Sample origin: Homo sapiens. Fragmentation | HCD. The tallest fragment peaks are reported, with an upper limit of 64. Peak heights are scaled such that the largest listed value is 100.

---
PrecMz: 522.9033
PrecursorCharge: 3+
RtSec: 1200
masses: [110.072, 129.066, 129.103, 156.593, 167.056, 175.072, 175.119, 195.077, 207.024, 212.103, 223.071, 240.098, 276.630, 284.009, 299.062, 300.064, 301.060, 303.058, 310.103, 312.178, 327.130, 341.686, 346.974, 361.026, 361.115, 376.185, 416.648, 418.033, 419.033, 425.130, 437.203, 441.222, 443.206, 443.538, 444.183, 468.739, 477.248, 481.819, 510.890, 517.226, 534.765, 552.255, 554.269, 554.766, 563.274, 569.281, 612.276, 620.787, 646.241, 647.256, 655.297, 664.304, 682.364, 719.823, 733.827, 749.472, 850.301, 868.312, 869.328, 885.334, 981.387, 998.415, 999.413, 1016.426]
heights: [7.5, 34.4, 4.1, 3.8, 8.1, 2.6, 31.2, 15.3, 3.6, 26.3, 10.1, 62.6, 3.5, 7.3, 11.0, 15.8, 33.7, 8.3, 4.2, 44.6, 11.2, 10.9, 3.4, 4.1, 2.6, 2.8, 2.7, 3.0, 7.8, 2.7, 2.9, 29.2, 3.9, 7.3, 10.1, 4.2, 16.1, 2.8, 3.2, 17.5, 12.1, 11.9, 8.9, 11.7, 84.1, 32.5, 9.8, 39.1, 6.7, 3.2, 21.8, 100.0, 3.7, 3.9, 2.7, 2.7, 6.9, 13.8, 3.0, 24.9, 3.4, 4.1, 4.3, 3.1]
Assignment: [Gln->pyro-Glu]-QQSDGDRDLQEHR (confidence 0.99)
Molecular formula: C61H95N23O26; Calculated mass: 1565.6819 Da; Mass error: +4.0 ppm; Backbone bonds with an ion: 10 of 12; Species: Homo sapiens; Order not fixed by the main ion series: Q1-Q2, R7-D8
Annotated peaks: y1 175.119 | y2 312.178 | y2^2+ 156.593 | y3 441.222 | y4 569.281 | y5 682.364 | y5^2+ 341.686 | y7^2+ 477.248 | y8^2+ 534.765 | y9^2+ 563.274 | y10^2+ 620.787 | y11^2+ 664.304 | y11^3+ 443.206 | b2 240.098 | b3 327.130 | b8 885.334 | b9 998.415 | y4-17 552.255 | y4-17^2+ 276.630 | y7-17^2+ 468.739 | y9-18^2+ 554.269 | y9-17^2+ 554.766 | y10-17^2+ 612.276 | y11-18^2+ 655.297 | y12-17^2+ 719.823 | b2-17 223.071 | b3-17 310.103 | b4-17 425.130 | b8-17 868.312 | b9-17 981.387 | a2 212.103 | precursor-17^3+ 517.226 | internal DGDR 444.183 | imm. H 110.072 | b9 iso1 999.413